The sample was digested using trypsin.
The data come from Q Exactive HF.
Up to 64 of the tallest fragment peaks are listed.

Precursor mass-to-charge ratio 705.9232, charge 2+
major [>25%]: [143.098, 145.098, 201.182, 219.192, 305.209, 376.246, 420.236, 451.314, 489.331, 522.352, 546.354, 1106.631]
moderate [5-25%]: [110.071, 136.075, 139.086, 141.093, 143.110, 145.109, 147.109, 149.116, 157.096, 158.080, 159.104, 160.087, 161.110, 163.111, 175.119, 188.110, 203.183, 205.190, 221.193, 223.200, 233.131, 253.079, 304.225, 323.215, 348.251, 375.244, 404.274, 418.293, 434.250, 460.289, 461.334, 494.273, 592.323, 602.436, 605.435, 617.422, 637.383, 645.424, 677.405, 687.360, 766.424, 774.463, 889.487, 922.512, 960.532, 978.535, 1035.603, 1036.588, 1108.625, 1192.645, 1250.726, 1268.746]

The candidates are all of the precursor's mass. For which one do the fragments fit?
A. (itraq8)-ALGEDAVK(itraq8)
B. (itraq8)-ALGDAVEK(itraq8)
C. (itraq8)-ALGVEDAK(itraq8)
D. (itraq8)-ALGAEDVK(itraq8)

The answer is (itraq8)-ALGVEDAK(itraq8), option C.

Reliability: 99%
Marked peaks:
b_1: 376.246
y_2: 522.352
y_1: 451.314
b_3: 546.354
b_2: 489.331
b_6: 889.487
y_6: 922.512
b_4: 645.424
y_7: 1035.603
a_1: 348.251
y_3: 637.383
b_5: 774.463
a_2: 461.334
y_4: 766.424
b_7: 960.532
a_4: 617.422